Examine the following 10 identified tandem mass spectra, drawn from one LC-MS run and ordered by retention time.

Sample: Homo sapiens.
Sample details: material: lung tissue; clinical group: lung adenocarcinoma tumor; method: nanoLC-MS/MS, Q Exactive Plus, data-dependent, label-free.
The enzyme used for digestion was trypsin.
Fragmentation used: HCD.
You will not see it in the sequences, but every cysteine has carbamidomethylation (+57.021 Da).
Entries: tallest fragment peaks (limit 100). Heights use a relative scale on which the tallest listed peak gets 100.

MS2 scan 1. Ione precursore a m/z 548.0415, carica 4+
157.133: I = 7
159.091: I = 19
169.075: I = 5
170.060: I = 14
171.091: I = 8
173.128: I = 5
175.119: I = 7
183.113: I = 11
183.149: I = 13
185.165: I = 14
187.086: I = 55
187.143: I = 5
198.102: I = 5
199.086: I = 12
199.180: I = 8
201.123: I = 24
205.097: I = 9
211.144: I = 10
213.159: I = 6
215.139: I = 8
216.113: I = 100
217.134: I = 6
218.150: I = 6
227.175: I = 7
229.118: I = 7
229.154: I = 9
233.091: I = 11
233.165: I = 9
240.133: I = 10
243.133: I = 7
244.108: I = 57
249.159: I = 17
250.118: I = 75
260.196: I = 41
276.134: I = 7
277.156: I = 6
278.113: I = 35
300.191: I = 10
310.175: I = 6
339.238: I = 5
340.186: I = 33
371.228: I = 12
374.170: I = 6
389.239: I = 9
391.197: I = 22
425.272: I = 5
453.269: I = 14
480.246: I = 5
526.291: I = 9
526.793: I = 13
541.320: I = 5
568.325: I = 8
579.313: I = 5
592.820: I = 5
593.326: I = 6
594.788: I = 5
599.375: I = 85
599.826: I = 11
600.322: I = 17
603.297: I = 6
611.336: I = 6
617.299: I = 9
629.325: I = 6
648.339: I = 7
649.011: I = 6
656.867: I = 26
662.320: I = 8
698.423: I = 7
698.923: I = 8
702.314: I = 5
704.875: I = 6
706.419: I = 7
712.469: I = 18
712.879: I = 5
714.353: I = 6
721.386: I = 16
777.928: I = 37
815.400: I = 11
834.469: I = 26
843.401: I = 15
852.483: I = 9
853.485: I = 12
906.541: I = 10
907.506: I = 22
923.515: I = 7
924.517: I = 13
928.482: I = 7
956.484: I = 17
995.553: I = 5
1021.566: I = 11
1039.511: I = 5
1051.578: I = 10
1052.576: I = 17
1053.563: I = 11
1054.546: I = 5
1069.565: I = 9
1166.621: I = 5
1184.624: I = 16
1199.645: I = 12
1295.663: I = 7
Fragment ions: y2+ (260.196); y3+ (389.239); y5+ (599.375); y5++ (300.191); y8+ (906.541); y9+ (1021.566); y10+ (1184.624); y10++ (592.820); y11++ (656.867); y12++ (721.386); y13++ (777.928); y14++ (834.469); y16+++ (649.011); b2+ (244.108); y3-H2O+ (371.228); y10-H2O+ (1166.621); y12-NH3++ (712.879); a2+ (216.113); int. PIE (340.186); int. NYI (391.197); int. LPIE (453.269); W immonium (159.091); y10++ isotope (593.326)
First choice: GWNYILEKYDGHLPIEIK picked at isotope +1
Est. probability: 0.90

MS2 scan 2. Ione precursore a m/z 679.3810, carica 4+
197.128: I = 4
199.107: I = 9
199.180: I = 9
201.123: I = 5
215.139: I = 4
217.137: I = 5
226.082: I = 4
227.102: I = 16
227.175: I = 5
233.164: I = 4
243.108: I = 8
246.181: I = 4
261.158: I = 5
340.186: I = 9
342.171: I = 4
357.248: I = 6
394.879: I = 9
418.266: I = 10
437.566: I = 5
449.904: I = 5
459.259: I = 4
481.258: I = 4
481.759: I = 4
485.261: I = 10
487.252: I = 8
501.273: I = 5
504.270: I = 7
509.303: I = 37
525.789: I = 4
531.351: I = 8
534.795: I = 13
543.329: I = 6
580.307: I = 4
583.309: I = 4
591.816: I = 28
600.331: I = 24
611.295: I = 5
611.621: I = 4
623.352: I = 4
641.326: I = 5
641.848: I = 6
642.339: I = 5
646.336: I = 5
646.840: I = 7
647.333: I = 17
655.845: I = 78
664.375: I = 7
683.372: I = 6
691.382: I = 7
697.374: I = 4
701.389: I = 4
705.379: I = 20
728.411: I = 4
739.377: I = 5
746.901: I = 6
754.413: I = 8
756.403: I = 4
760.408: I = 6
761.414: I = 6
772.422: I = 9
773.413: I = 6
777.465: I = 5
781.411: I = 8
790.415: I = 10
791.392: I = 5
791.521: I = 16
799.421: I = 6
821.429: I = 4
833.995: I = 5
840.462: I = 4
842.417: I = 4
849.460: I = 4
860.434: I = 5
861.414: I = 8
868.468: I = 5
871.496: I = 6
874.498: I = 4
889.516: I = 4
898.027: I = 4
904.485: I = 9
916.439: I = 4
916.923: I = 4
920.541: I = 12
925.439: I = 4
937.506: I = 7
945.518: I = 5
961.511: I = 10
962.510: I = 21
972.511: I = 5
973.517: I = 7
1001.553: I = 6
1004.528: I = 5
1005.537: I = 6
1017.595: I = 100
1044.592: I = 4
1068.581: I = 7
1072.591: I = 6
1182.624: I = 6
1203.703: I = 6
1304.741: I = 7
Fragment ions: y2+ (246.181); y4+ (418.266); y5+ (531.351); y8+ (920.541); y9+ (1017.595); y9++ (509.303); y11+ (1203.703); y12+ (1304.741); b6+ (664.375); b8+ (868.468); b9++ (485.261); b10+ (1068.581); b10++ (534.795); b11+ (1182.624); b11++ (591.816); b11+++ (394.879); b12++ (655.845); b12+++ (437.566); b13++ (705.379); b14+++ (504.270); b15++ (799.421); y4-NH3++ (201.123); b4-NH3++ (199.107); b10-H2O++ (525.789); b11-NH3++ (583.309); b12-H2O++ (646.840); b12-NH3++ (647.333); b14-H2O++ (746.901); b15-H2O++ (790.415); int. VP (197.128); int. LT (215.139); int. PE (227.102); int. LF-CO (233.164); int. NQ (243.108); int. LF (261.158); int. PEL (340.186); int. PELF (487.252); int. PELFLT (701.389)
First choice: LGDKIHGFTVNQVTSVPELFLTAVK picked at isotope +1
Est. probability: 0.90

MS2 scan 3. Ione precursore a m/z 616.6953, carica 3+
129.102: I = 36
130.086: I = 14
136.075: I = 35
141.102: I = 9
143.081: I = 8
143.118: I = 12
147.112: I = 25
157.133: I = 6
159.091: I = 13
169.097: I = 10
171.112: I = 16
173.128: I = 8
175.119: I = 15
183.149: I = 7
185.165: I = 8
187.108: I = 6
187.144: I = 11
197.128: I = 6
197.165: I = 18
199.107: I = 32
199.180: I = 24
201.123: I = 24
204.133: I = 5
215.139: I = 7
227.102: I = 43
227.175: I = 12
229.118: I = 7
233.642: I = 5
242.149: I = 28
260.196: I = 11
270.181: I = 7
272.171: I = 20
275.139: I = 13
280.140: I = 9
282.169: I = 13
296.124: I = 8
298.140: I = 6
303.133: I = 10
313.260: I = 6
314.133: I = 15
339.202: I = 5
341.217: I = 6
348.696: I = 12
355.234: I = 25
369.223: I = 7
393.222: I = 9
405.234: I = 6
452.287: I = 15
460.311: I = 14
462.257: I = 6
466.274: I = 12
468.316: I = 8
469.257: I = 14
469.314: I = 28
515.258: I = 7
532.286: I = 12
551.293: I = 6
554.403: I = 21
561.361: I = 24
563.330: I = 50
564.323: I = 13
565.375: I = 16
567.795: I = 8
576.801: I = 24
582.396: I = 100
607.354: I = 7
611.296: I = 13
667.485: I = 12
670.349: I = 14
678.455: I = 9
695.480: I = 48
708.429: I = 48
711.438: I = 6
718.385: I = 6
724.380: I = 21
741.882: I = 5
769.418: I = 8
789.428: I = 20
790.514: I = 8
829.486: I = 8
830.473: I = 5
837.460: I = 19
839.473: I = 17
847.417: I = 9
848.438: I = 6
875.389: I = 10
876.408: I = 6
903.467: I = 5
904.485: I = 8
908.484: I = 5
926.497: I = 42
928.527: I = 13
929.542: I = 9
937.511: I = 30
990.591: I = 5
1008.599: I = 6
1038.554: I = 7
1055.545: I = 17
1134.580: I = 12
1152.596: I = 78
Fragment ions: y1+ (147.112); y2+ (260.196); y3++ (187.144); y4+ (460.311); y5+ (561.361); y6+ (708.429); y7+ (839.473); y8+ (926.497); y9+ (1055.545); y10+ (1152.596); y10++ (576.801); b4+ (469.314); b5+ (582.396); b6+ (695.480); b9+ (1008.599); y1-H2O+ (129.102); y1-NH3+ (130.086); y8-H2O+ (908.484); y10-H2O+ (1134.580); y10-H2O++ (567.795); b4-NH3+ (452.287); b5-NH3+ (565.375); b6-NH3+ (678.455); b9-H2O+ (990.591); a3+ (313.260); a5+ (554.403); a6+ (667.485); int. PES-H2O (296.124); int. PES (314.133); int. VLQ (341.217); int. LQI (355.234); int. LQII (468.316)
First choice: KVLQIIPESMFTSLLK picked at isotope +1
Est. probability: 0.90

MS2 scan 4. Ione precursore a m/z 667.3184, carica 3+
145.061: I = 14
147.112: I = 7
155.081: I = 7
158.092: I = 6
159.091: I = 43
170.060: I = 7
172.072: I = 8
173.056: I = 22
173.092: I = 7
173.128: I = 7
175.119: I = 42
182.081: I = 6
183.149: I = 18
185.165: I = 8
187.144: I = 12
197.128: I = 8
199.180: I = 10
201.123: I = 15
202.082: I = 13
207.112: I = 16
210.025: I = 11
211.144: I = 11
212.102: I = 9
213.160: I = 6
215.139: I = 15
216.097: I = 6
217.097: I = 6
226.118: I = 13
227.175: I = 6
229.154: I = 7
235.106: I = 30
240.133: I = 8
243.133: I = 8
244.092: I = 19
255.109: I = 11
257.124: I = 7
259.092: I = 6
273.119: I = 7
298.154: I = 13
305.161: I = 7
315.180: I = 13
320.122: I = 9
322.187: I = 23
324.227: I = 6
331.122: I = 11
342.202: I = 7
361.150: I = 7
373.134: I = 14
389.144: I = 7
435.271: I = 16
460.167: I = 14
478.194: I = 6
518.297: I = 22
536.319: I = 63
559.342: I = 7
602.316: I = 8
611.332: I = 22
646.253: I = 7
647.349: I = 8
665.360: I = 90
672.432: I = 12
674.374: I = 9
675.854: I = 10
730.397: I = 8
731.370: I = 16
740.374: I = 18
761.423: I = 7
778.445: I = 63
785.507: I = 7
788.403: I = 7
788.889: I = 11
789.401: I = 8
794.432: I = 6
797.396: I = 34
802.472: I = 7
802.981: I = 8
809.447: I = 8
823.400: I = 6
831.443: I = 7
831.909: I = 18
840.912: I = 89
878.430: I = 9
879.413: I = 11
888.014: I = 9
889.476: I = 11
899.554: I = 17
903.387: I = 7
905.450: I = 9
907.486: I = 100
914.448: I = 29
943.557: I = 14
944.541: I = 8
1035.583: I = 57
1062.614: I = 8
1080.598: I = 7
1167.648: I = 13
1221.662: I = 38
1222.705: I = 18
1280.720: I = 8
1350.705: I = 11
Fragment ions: y1+ (175.119); y2+ (322.187); y3+ (435.271); y4+ (536.319); y5+ (665.360); y6+ (778.445); y7+ (907.486); y8+ (1035.583); y8++ (518.297); y9+ (1221.662); y9++ (611.332); y10+ (1350.705); y10++ (675.854); y11++ (740.374); y12++ (797.396); y13++ (840.912); y14++ (914.448); b2+ (173.056); b3+ (320.122); y1-NH3+ (158.092); y2-NH3+ (305.161); y5-H2O+ (647.349); y6-NH3+ (761.423); y7-H2O+ (889.476); y11-H2O++ (731.370); y12-NH3++ (788.889); y13-H2O++ (831.909); y14-H2O++ (905.450); b4-H2O+ (389.144); a2+ (145.061); int. TL-CO (187.144); int. TL-H2O (197.128); int. SN (202.082); int. FS-CO (207.112); int. TL (215.139); int. NE-CO (216.097); int. FS-H2O (217.097); int. FS (235.106); int. EL (243.133); int. NE (244.092); int. EE (259.092); int. WK (315.180); int. SNE (331.122); int. NEE (373.134); int. SNEE (460.167); int. FSNE (478.194); W immonium (159.091)
First choice: GN[Deamidated]FSNEEWKELETLFR
Est. probability: 0.99

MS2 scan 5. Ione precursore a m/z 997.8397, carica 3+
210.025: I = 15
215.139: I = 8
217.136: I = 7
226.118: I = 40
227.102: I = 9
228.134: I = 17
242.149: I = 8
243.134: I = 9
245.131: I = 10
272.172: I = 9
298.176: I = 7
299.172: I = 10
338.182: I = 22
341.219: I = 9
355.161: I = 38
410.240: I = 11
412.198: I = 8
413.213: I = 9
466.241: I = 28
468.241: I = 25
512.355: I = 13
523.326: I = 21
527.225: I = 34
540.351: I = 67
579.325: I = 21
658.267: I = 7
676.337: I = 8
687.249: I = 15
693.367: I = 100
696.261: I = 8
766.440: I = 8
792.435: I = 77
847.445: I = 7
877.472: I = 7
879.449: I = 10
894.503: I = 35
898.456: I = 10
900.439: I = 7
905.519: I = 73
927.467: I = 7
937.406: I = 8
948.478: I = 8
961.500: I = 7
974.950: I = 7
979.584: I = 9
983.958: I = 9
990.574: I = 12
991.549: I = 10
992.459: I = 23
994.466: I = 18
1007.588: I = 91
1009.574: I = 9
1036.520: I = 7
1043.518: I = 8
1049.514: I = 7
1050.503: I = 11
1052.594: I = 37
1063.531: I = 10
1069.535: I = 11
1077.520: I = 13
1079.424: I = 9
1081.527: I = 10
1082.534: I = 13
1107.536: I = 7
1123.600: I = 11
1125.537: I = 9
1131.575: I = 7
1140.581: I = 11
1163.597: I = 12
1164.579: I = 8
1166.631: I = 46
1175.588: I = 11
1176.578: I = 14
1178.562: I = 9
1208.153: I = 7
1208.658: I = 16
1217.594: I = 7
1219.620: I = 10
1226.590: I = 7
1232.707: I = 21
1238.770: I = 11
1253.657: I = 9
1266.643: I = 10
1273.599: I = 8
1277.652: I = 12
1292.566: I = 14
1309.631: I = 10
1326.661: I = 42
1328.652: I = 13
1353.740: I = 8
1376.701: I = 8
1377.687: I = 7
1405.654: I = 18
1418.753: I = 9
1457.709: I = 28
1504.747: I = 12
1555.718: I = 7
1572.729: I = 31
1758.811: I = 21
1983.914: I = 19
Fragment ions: y2+ (338.182); y3+ (466.241); y4+ (579.325); y5+ (693.367); y6+ (792.435); y7+ (905.519); y8+ (1052.594); y9+ (1166.631); y10+ (1326.661); y11+ (1457.709); y12+ (1572.729); y13+ (1758.811); y15+ (1983.914); y15++ (992.459); b5+ (540.351); b7+ (766.440); b8+ (894.503); b9+ (1007.588); b11+ (1232.707); y5-NH3+ (676.337); y10-NH3+ (1309.631); y15-NH3++ (983.958); b4-NH3+ (410.240); b5-NH3+ (523.326); b8-NH3+ (877.472); a5+ (512.355); int. PQ (226.118); int. PE (227.102); int. LN (228.134); int. QL (242.149); int. ALN (299.172); int. LNI (341.219); int. PEQ (355.161); int. PQW (412.198); int. PQWD (527.225); int. PQWDM (658.267)
First choice: KALNIPEQLPQWDMCNFLVNLQYR picked at isotope +1
Est. probability: 0.90

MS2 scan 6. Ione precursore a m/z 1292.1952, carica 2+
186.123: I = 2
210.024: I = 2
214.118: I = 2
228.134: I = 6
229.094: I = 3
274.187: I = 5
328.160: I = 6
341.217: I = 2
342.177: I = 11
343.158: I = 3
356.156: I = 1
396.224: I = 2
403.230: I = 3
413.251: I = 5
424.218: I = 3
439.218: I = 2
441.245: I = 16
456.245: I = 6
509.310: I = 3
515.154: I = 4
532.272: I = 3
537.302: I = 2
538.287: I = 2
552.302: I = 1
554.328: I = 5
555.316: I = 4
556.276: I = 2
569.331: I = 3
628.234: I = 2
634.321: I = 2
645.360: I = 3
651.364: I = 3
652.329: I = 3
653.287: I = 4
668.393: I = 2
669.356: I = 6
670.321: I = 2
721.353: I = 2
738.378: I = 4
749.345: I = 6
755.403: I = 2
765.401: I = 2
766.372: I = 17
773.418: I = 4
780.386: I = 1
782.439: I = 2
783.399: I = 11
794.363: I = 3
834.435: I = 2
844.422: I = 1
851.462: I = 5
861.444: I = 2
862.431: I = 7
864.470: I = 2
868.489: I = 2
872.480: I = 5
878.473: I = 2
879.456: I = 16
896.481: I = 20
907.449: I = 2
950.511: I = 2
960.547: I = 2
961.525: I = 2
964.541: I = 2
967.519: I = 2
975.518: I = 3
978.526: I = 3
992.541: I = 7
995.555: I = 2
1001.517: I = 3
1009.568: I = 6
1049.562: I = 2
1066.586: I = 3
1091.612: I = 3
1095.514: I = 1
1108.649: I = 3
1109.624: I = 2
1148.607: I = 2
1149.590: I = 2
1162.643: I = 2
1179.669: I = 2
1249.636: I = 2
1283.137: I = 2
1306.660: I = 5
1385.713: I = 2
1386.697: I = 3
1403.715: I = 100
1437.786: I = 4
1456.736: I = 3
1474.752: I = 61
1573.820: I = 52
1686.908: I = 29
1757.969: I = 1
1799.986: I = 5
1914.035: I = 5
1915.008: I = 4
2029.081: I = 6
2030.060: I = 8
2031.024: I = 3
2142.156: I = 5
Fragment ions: y2+ (274.187); y3+ (403.230); y4+ (532.272); y5+ (645.360); y6+ (773.418); y7+ (872.480); y8+ (1001.517); y9+ (1148.607); y10+ (1249.636); y11+ (1306.660); y12+ (1403.715); y13+ (1474.752); y14+ (1573.820); y15+ (1686.908); y16+ (1799.986); y17+ (1914.035); y18+ (2029.081); y19+ (2142.156); b2+ (228.134); b3+ (342.177); b4+ (441.245); b5+ (554.328); b6+ (669.356); b7+ (783.399); b8+ (896.481); b9+ (1009.568); b11+ (1179.669); y6-H2O+ (755.403); y12-H2O+ (1385.713); y12-NH3+ (1386.697); y13-H2O+ (1456.736); b4-NH3+ (424.218); b5-NH3+ (537.302); b6-NH3+ (652.329); b7-NH3+ (766.372); b8-H2O+ (878.473); b8-NH3+ (879.456); b9-NH3+ (992.541); b10-NH3+ (1091.612); b11-NH3+ (1162.643); a4+ (413.251); a8+ (868.489); int. NV-CO (186.123); int. NV (214.118); int. NN (229.094); int. NNV (328.160); int. NLI (341.217); int. IDNL (456.245)
First choice: INNVIDNLIVAPGTFEVQIEEVR picked at isotope +1
Est. probability: 0.90

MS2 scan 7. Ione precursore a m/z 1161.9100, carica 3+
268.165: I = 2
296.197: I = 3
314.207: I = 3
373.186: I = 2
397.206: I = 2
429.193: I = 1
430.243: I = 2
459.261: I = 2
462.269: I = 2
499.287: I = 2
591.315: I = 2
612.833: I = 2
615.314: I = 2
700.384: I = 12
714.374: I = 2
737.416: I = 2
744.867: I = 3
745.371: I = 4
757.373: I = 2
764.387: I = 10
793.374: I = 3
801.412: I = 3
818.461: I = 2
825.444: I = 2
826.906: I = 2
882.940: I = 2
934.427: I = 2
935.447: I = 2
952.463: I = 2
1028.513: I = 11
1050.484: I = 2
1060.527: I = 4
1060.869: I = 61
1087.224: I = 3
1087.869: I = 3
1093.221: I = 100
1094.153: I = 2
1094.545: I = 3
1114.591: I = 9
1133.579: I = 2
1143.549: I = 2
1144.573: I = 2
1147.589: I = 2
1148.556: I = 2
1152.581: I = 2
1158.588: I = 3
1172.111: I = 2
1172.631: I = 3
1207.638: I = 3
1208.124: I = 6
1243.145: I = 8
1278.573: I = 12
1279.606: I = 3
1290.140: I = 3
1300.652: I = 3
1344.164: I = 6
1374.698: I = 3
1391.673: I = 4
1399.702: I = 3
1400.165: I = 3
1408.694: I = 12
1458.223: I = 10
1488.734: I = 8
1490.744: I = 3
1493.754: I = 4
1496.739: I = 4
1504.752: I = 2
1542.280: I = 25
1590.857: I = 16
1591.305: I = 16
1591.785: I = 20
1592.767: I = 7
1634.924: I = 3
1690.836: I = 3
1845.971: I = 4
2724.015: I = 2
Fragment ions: y6+ (700.384); y11++ (612.833); y14++ (764.387); y20++ (1114.591); y21++ (1172.111); y22++ (1207.638); y23++ (1243.145); y24++ (1300.652); y25++ (1344.164); y26++ (1408.694); y27++ (1458.223); y28++ (1493.754); y29++ (1542.280); y29+++ (1028.513); y30+++ (1060.869); y31+++ (1093.221); y26-H2O++ (1399.702); y26-NH3++ (1400.165); a3+ (373.186); int. PAV (268.165); int. PAVE (397.206); int. PPPAV (462.269); int. PPPAVE (591.315)
First choice: [Carbamyl]-YPPPAVESDAADIVFLIDSSEGVRPDGFAHIR
Est. probability: 0.90

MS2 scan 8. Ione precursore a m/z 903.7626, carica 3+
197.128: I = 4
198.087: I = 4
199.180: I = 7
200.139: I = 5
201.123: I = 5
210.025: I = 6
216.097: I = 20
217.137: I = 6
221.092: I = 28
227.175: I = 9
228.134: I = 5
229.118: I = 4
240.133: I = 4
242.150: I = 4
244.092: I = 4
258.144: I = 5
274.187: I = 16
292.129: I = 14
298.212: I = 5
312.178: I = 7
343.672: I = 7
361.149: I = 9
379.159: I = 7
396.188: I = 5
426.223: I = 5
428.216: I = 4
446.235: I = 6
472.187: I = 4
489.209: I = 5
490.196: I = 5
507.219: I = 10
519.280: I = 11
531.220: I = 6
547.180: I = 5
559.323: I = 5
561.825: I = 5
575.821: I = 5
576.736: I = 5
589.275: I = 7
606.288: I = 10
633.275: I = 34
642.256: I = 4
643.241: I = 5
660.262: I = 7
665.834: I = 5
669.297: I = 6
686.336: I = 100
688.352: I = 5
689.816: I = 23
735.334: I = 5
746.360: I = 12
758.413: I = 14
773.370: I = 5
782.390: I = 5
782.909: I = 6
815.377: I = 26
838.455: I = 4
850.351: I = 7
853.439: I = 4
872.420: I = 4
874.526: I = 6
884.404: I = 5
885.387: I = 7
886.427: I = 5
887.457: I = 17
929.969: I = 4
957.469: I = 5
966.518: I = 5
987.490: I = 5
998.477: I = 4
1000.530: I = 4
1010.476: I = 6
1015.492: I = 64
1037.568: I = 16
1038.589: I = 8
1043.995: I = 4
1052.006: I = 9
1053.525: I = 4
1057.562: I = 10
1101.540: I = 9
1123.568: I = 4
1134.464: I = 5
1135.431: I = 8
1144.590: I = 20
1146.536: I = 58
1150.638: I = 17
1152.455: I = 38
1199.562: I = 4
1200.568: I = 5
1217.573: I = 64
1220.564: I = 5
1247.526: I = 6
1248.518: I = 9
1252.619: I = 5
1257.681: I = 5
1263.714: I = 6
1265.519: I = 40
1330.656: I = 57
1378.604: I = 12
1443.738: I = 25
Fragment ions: y2+ (312.178); y3+ (426.223); y4+ (589.275); y5+ (686.336); y5++ (343.672); y6+ (815.377); y8+ (1015.492); y9+ (1146.536); y10+ (1217.573); y11+ (1330.656); y11++ (665.834); y12+ (1443.738); y16++ (929.969); y17++ (987.490); y18++ (1052.006); y19++ (1101.540); b2+ (221.092); b3+ (292.129); b4+ (379.159); b5+ (507.219); b6+ (606.288); b7+ (735.334); b8+ (850.351); b11+ (1152.455); y7-H2O+ (884.404); y7-NH3+ (885.387); y8-NH3+ (998.477); y10-H2O+ (1199.562); b4-H2O+ (361.149); b5-H2O+ (489.209); b5-NH3+ (490.196); b11-H2O+ (1134.464); b11-NH3+ (1135.431); b12-H2O+ (1247.526); b12-NH3+ (1248.518); int. SQ-H2O (198.087); int. II-CO (199.180); int. QV-CO (200.139); int. IS (201.123); int. SQ (216.097); int. II (227.175); int. QV (228.134); int. VE (229.118); int. ILA (298.212); y10-H2O+ isotope (1200.568)
First choice: YGASQVEDMGNIILAMISEPYNHR picked at isotope +1
Est. probability: 0.90

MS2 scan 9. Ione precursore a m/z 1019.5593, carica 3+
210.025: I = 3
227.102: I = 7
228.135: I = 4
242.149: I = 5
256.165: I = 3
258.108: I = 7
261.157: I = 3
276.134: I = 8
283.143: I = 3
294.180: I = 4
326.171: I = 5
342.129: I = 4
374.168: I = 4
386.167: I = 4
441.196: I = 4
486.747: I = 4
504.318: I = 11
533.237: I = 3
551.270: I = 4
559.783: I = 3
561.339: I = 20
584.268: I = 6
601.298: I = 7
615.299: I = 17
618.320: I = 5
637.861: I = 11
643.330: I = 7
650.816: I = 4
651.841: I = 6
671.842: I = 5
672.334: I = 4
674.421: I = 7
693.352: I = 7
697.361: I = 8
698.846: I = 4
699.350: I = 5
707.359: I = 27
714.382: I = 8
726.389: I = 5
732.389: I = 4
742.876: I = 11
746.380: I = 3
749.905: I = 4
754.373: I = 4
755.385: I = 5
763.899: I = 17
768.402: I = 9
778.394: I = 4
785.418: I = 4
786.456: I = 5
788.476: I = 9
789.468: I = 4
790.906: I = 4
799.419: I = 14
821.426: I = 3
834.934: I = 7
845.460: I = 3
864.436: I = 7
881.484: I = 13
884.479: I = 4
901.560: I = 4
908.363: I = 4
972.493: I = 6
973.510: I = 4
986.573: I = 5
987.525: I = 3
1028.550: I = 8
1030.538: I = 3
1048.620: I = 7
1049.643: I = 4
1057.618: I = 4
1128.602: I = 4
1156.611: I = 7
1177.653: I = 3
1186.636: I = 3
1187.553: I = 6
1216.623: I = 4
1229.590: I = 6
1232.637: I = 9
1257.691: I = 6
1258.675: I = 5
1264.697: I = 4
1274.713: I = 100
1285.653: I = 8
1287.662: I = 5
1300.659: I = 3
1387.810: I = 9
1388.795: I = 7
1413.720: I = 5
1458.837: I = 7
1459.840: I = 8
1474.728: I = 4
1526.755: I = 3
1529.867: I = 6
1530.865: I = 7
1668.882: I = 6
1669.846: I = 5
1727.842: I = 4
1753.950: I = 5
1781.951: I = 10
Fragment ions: y2+ (294.180); y4+ (504.318); y5+ (561.339); y6+ (674.421); y7+ (788.476); y8+ (901.560); y9+ (1048.620); y10+ (1177.653); y11+ (1274.713); y11++ (637.861); y12+ (1387.810); y13+ (1458.837); y14+ (1529.867); b7+ (768.402); b8+ (881.484); b9+ (1028.550); b10+ (1156.611); b11+ (1285.653); b11++ (643.330); b12+ (1413.720); b12++ (707.359); b13++ (763.899); b14++ (799.419); b15+ (1668.882); b15++ (834.934); b16+ (1781.951); y11-NH3+ (1257.691); b12-NH3++ (698.846); b13-NH3++ (755.385); b14-NH3++ (790.906); a16+ (1753.950); int. PE (227.102); int. LN (228.135); int. QL (242.149); int. LAA (256.165); int. QE (258.108); int. FQ (276.134); int. PEF (374.168); int. QEQ (386.167); int. FQEQ (533.237); int. PEFLN (601.298); int. PSRQDI (697.361); int. PEFLNI (714.382); b12-NH3++ isotope (699.350); y13+ isotope (1459.840); y14+ isotope (1530.865)
First choice: LAPSRQDIFQEQLAAIPEFLNIGPLFK picked at isotope +1
Est. probability: 0.90

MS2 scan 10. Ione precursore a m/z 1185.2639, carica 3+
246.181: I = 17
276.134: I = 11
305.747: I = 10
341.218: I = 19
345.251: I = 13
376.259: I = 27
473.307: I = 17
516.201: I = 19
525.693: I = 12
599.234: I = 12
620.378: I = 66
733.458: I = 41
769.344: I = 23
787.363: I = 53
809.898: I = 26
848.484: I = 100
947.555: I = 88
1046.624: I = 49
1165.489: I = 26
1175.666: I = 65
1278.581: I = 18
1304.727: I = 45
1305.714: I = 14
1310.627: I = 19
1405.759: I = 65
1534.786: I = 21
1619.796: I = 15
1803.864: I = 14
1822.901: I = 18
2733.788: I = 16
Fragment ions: y2+ (246.181); y3+ (345.251); y4+ (473.307); y5+ (620.378); y6+ (733.458); y7+ (848.484); y8+ (947.555); y9+ (1046.624); y10+ (1175.666); y11+ (1304.727); y12+ (1405.759); y13+ (1534.786); b5+ (516.201); b8+ (787.363); b11+ (1165.489); b12+ (1278.581); b6-H2O+ (599.234); b8-H2O+ (769.344); int. FQ (276.134); int. LLN (341.218)
First choice: DGSQQTGIFCALLNLLESAETEEVVDIFQVVK picked at isotope +1
Est. probability: 0.90